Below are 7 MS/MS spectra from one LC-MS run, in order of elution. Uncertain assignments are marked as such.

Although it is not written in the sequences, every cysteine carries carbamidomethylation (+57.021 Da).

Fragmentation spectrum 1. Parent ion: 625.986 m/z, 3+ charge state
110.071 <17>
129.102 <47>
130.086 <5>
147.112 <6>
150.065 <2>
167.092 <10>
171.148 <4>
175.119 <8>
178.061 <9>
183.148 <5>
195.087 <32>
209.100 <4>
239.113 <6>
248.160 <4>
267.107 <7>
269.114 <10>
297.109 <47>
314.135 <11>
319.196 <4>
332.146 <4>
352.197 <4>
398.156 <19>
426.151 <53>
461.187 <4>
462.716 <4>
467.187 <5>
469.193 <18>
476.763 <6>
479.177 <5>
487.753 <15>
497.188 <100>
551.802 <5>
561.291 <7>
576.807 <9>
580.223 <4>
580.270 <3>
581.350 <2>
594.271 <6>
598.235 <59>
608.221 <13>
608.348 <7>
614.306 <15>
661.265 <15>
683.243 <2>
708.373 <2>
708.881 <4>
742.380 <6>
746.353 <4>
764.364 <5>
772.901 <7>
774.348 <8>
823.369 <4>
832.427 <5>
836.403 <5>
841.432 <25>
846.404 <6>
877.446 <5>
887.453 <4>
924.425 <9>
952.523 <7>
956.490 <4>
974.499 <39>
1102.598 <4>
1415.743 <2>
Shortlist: no confident match

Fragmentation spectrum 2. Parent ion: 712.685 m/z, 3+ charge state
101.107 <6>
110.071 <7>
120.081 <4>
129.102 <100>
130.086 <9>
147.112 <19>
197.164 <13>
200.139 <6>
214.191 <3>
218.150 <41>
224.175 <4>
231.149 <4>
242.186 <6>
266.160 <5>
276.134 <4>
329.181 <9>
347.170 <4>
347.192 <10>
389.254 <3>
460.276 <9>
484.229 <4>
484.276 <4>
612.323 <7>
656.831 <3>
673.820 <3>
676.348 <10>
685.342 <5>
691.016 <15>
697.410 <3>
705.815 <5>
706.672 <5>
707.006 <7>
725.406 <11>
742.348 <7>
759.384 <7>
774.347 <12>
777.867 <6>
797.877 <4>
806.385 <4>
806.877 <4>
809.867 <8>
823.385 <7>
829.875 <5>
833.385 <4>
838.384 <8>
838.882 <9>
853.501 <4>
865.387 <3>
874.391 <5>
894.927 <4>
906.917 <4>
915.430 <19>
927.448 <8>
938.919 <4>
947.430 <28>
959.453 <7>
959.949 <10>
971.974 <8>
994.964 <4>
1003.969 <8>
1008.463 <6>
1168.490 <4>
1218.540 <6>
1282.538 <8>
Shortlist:
  KIFQAHKNCGQM[Oxidation]SEIEAK isolated at M+1: 0.99
Theoretical neutral mass: 2134.0299 Da; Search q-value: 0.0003; Protein's organism: Homo sapiens
Ions assigned: 129.102 = y1-H2O, 218.150 = y2, 947.430 = y16++, 915.430 = y16-CH4SO++, 147.112 = y1, 691.016 = precursor-CH4SO+++, 774.347 = y13++, 725.406 = b6, 347.192 = y3, 676.348 = y6, 959.949 = b16++ 13C, 130.086 = y1-NH3, 329.181 = y3-H2O, 838.882 = b14++ 13C, 460.276 = y4, 1003.969 = y17++, 809.867 = y14++, 971.974 = y17-CH4SO++, 838.384 = b14++, 1282.538 = y11, 742.348 = y13-CH4SO++, 959.453 = b16++, 110.071 = Imm-H, 707.006 = precursor-NH3+++ 13C, 823.385 = y7, 759.384 = y7-CH4SO, 1008.463 = y9, 1218.540 = y11-CH4SO, 200.139 = y2-H2O, 242.186 = b2, 101.107 = a1, 777.867 = y14-CH4SO++, 705.815 = y12++, 829.875 = b14-NH3++, 706.672 = precursor-NH3+++, 266.160 = internal HK, 276.134 = internal FQ, 994.964 = b17++, 120.081 = Imm-F, 894.927 = b15++, 1168.490 = y10, 938.919 = y16-NH3++, 853.501 = b7, 224.175 = b2-H2O, 484.276 = b8++, 484.229 = internal FQAH, 347.170 = internal FQA, 865.387 = y15-NH3++, 697.410 = a6, 389.254 = b3, 214.191 = a2, 656.831 = b11++, 673.820 = y12-CH4SO++

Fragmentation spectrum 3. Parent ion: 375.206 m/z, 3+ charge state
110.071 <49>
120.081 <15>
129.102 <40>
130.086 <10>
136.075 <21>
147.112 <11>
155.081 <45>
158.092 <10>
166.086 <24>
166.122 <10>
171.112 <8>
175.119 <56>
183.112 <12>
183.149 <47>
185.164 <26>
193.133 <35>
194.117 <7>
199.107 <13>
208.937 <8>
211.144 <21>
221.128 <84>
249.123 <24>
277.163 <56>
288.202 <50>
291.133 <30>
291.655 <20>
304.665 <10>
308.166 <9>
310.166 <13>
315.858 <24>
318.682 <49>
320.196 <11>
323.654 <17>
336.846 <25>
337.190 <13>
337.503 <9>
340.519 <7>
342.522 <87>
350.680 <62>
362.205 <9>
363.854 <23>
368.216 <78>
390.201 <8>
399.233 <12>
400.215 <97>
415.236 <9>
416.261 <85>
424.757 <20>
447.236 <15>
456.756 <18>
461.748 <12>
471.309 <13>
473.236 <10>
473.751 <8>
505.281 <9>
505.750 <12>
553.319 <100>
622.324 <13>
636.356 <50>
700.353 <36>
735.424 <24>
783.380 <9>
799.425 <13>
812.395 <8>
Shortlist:
  NPLVM[Oxidation]HQLR: 0.99
Theoretical neutral mass: 1122.5968 Da; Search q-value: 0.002
Ions assigned: 553.319 = y4, 400.215 = y6++, 416.261 = y3, 368.216 = y6-CH4SO++, 350.680 = y5++, 175.119 = y1, 277.163 = y4++, 636.356 = y5-CH4SO, 288.202 = y2, 318.682 = y5-CH4SO++, 110.071 = Imm-H, 700.353 = y5, 735.424 = y6-CH4SO, 424.757 = y7-CH4SO++, 456.756 = y7++, 799.425 = y6, 337.190 = y8+++, 399.233 = y3-NH3, 158.092 = y1-NH3, 505.281 = y8++

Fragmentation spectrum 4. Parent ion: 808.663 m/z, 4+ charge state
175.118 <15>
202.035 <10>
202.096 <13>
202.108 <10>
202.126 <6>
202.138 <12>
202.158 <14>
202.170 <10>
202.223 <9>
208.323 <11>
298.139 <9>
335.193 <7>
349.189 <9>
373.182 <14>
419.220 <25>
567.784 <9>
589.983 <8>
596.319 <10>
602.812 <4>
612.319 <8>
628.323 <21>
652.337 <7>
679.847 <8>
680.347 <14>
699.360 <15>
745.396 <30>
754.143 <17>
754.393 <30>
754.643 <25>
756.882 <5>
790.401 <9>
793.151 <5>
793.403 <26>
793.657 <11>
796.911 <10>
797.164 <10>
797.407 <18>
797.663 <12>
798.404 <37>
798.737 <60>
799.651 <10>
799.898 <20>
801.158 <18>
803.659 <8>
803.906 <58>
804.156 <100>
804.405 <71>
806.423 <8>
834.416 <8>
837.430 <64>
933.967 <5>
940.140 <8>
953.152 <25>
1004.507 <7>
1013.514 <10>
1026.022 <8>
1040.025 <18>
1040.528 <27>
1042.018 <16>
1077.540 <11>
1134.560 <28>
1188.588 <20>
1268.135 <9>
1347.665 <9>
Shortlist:
  SERPRAPGPQAGPGPGVRDAAAPAEPQAQHTR isolated at M+2: 0.90
Theoretical neutral mass: 3228.6249 Da; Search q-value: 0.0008; Protein's organism: Homo sapiens
Ions assigned: 804.156 = precursor-NH3++++ 13C, 804.405 = precursor-NH3++++ 13C2, 837.430 = y7, 798.737 = b25+++ 13C, 803.906 = precursor-NH3++++, 798.404 = b25+++, 754.393 = y30++++ 13C, 1134.560 = y10, 1040.528 = b22-NH3++ 13C, 754.643 = y30++++ 13C2, 419.220 = y7++, 953.152 = y29+++, 628.323 = b19+++, 797.407 = b17-H2O++, 1040.025 = b22-NH3++, 754.143 = y30++++, 1042.018 = y21++, 175.118 = y1, 699.360 = b22+++, 680.347 = b6-NH3, 373.182 = b3, 1077.540 = y22++, 1013.514 = y20++, 567.784 = y10++, 1347.665 = y13, 298.139 = internal PAE, 349.189 = b6++, 803.659 = precursor-H2O++++, 834.416 = b8-NH3, 612.319 = y5, 806.423 = b17++, 589.983 = b18+++, 679.847 = b14++, 1004.507 = b21-NH3++, 756.882 = b16++, 602.812 = b12++

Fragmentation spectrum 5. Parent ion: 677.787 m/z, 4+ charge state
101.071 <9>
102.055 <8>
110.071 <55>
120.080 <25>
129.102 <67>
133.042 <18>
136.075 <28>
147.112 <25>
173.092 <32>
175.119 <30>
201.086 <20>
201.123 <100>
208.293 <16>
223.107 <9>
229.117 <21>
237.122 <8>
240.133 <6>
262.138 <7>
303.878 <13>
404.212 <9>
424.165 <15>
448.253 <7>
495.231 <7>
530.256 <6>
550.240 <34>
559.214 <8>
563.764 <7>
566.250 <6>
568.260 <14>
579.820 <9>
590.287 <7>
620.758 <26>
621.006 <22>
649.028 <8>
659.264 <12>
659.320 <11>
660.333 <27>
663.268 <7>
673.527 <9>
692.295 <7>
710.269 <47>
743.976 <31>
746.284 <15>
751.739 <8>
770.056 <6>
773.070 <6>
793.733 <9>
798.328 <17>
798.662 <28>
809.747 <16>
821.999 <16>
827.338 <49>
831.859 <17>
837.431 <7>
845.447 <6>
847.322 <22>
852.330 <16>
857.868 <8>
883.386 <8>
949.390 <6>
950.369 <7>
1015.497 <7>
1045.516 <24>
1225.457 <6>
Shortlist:
  DLSYKDRHW[Oxidation]HEACFHCSQCR: 0.70
Ions assigned: 201.123 = a2, 110.071 = Imm-H, 827.338 = y18+++, 710.269 = y5, 550.240 = y4, 173.092 = internal EA-CO, 743.976 = y16+++, 175.119 = y1, 136.075 = Imm-Y, 798.662 = y17+++ 13C, 620.758 = y18++++, 120.080 = Imm-F, 847.322 = y6, 621.006 = y18++++ 13C, 229.117 = b2, 201.086 = internal EA, 133.042 = Imm-C(cam), 798.328 = y17+++, 424.165 = y6++, 746.284 = y11++, 101.071 = Imm-Q, 673.527 = precursor-NH3++++, 649.028 = y19++++, 102.055 = Imm-E, 857.868 = b13++, 590.287 = b5-NH3, 495.231 = b11+++, 1015.497 = b8, 1225.457 = y9

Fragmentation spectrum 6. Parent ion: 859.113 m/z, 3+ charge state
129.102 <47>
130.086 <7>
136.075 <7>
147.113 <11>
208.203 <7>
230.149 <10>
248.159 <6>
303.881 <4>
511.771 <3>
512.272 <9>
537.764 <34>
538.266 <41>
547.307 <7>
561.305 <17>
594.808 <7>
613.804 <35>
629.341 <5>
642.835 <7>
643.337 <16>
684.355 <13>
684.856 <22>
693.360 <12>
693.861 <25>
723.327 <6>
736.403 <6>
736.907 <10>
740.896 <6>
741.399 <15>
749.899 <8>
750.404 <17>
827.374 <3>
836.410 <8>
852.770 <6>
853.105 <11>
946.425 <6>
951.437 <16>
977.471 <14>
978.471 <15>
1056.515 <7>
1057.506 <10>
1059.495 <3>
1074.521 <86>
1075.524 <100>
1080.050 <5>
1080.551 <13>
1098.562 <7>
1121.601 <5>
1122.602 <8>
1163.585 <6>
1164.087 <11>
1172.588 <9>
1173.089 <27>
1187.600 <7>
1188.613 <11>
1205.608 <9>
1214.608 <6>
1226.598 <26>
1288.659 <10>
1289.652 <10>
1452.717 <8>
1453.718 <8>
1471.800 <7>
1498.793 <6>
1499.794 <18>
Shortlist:
  VSKDEHFDKVTVLHYSGNVSSPK isolated at M+2: 0.35
Ions assigned: 1075.524 = y10, 129.102 = y1-H2O, 538.266 = y10++, 693.861 = b12++ 13C, 684.856 = b12-NH3++, 1499.794 = b13 13C, 750.404 = b13++ 13C, 741.399 = b13-NH3++, 684.355 = b12-H2O++, 693.360 = b12++, 853.105 = precursor-NH3+++ 13C, 147.113 = y1, 1188.613 = y11, 1057.506 = y10-H2O, 1205.608 = b22-NH3++, 749.899 = b13++, 130.086 = y1-NH3, 136.075 = Imm-Y, 594.808 = y11++, 852.770 = precursor-NH3+++, 1498.793 = b13, 740.896 = b13-H2O++

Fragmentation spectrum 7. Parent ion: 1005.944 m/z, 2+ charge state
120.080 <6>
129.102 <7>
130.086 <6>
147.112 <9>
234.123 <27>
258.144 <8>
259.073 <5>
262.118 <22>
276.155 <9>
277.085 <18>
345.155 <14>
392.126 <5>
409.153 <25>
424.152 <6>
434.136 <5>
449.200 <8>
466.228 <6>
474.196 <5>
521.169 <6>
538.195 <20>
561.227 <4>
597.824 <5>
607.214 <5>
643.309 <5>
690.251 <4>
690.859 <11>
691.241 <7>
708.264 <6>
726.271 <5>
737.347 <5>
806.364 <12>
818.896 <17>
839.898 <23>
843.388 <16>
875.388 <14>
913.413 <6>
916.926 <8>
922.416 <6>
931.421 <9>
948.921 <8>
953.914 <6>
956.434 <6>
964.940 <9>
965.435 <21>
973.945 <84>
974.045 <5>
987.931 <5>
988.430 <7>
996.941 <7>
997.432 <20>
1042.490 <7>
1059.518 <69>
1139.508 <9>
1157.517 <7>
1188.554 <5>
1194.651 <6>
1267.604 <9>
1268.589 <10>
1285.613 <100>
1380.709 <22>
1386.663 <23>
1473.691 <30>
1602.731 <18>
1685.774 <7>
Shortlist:
  NFM[Oxidation]ESTPEPRPNEW[Trp->Kynurenin]EK: 0.90
Theoretical neutral mass: 2009.8789 Da; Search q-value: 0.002; Protein's organism: Homo sapiens
Ions assigned: 1285.613 = y10, 973.945 = precursor-CH4SO++, 1059.518 = y8, 1473.691 = y12, 234.123 = a2, 409.153 = b3, 1386.663 = y11, 262.118 = b2, 997.432 = precursor-NH3++, 538.195 = b4, 277.085 = internal M[Oxidation]E, 1602.731 = y13, 843.388 = y14-CH4SO++, 875.388 = y14++, 345.155 = b3-CH4SO, 806.364 = y6, 1268.589 = y10-NH3, 147.112 = y1, 1267.604 = y10-H2O, 276.155 = y2, 916.926 = y15-CH4SO++, 258.144 = y2-H2O, 449.200 = y3-NH3, 948.921 = y15++, 996.941 = precursor-H2O++, 129.102 = y1-H2O, 1042.490 = y8-NH3, 1685.774 = y14-CH4SO, 521.169 = b4-NH3, 708.264 = b6-H2O, 120.080 = Imm-F, 466.228 = y3, 130.086 = y1-NH3, 424.152 = internal FM[Oxidation]E, 392.126 = b3-NH3, 1188.554 = y9, 607.214 = b5-H2O, 737.347 = y12++, 726.271 = b6, 643.309 = y10++, 474.196 = b4-CH4SO, 259.073 = internal M[Oxidation]E-H2O, 561.227 = b5-CH4SO

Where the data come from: Sample from Homo sapiens. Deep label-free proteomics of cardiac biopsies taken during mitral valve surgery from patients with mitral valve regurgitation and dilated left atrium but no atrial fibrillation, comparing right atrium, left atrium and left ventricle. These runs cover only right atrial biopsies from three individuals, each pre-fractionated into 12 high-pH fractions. Digest: trypsin. The mass spectrometer used was Q Exactive, with HCD as the fragmentation method.